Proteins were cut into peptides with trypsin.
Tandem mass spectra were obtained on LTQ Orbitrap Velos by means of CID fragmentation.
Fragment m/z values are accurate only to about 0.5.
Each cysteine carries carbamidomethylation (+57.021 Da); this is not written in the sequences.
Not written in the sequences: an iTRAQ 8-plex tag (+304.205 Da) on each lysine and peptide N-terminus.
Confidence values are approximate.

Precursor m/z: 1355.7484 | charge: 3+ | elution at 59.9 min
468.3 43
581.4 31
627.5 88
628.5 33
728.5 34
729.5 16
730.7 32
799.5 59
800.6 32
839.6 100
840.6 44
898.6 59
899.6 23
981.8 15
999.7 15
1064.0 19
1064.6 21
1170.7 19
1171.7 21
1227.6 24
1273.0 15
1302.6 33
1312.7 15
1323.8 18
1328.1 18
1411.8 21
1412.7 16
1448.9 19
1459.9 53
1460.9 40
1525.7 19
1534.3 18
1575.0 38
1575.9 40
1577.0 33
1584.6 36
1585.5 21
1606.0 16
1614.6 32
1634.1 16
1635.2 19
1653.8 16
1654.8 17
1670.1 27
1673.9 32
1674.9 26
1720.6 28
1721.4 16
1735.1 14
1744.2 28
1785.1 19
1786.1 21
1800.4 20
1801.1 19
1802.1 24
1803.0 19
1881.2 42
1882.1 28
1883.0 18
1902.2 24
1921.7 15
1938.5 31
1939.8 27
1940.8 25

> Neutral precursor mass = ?
It is 4064.223 Da, since (m/z − 1.00728) × 3 gives that value.

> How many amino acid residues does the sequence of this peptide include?
32 residues long.

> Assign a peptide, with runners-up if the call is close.
YLFAVTGNGLANQGNNPEVQVDTSKPDILILR, probability 0.99

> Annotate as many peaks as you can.
627.5 [y5] | 839.6 [y7] | 1459.9 [y10] | 730.7 [y10++] | 1575.0 [y11] | 1673.9 [y12] | 1802.1 [y13] | 1064.0 [y16++] | 1328.1 [y21++] | 1534.3 [y26++] | 1584.6 [y27++] | 1634.1 [y28++] | 468.3 [b1] | 581.4 [b2] | 728.5 [b3] | 799.5 [b4] | 898.6 [b5] | 999.7 [b6] | 1170.7 [b8] | 1227.6 [b9] | 1411.8 [b11] | 1785.1 [y13-NH3] | 1323.8 [b10-NH3] | 628.5 [y5 iso1] | 729.5 [b3 iso1] | 800.6 [b4 iso1] | 840.6 [y7 iso1] | 899.6 [b5 iso1] | 1412.7 [b11 iso1] | 1460.9 [y10 iso1] | 1575.9 [y11 iso1] | 1674.9 [y12 iso1] | 1786.1 [y13-NH3 iso1] | 1803.0 [y13 iso1]